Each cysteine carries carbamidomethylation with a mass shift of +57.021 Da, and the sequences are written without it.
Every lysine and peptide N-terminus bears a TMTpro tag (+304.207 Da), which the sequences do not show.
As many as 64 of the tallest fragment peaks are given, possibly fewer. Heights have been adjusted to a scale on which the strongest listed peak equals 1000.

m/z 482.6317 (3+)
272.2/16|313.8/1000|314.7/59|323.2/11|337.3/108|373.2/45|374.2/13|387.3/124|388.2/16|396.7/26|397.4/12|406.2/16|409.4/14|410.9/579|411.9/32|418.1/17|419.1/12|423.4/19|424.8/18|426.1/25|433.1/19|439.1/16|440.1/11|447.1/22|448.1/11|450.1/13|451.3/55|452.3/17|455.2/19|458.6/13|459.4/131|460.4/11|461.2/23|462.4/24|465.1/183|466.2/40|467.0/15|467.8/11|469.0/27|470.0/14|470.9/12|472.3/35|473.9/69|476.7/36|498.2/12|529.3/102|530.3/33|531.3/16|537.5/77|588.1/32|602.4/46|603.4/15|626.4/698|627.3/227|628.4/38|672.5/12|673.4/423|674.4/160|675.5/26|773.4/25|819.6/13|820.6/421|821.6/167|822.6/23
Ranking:
1. LLAAFPGVTPR	confident
PTMs: only the fixed ones; Elemental formula: C62[13C]7H113N15[15N]2O16; Explained intensity: 80%; Cleavages seen: 7 of 10; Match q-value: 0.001; Protein's organism: Homo sapiens; Neutral mass: 1444.873 Da
What each peak is:
373.2	y3 +TPR
472.3	y4 +V
529.3	y5 +G
626.4	y6 +P
313.8	y6++
773.4	y7 +F
387.3	y7++
602.4	b3 +LLA
673.4	b4 +A
337.3	b4++
820.6	b5 +F
410.9	b5++
459.4	b6++ +P
537.5	b8++ +GV
588.1	b9++ +T
374.2	y3 isotope
530.3	y5 isotope
603.4	b3 isotope
627.3	y6 isotope
674.4	b4 isotope
821.6	b5 isotope

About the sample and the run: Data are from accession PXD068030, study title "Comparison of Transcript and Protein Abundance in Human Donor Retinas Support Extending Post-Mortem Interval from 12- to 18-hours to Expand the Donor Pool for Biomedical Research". Source species: Homo sapiens. Experimental condition: material: retina (macular punch inferior to fovea); mixed in multiplex: post-mortem interval 12 h and 18 h, 7 donors; fraction: high pH fraction 34% acetonitrile. Cleavage enzyme: trypsin. Instrument: Orbitrap Eclipse; fragmentation: CID. MS2 resolution: low (0.5 m/z tolerance).